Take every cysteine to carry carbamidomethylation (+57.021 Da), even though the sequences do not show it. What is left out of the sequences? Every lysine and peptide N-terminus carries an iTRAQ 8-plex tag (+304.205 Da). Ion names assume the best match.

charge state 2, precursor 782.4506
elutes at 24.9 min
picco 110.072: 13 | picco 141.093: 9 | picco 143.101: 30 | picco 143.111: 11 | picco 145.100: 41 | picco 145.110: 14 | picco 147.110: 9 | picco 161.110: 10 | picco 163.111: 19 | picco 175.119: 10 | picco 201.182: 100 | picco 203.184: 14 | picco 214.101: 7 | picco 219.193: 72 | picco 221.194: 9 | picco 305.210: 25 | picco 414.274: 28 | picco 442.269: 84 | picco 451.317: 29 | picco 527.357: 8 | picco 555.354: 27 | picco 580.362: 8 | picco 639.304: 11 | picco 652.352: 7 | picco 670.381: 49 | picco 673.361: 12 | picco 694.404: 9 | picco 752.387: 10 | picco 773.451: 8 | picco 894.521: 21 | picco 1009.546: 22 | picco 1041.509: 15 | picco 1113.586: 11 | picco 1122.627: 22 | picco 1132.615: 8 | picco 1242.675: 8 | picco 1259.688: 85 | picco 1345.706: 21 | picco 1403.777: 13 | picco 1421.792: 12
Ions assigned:
110.072: H immonium
305.210: whole tag
414.274: a1
442.269: b1
451.317: y1
527.357: a2
555.354: b2
580.362: y2
670.381: b3
694.404: y3
773.451: p-H2O++
894.521: y5
1009.546: y6
1113.586: b7
1122.627: y7
Suggested sequence: HIDISNEK
Estimated probability: 99%
Error: -0.7 ppm | Explained intensity: 39% | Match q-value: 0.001 | Measured neutral mass: 1562.887 Da

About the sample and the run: Species sampled: Penaeus vannamei. Sample details: material: hepatopancreas; treatment: white spot syndrome virus infection; time: 12 h post infection. The digestion used trypsin. Tandem mass spectra were obtained on Q Exactive HF.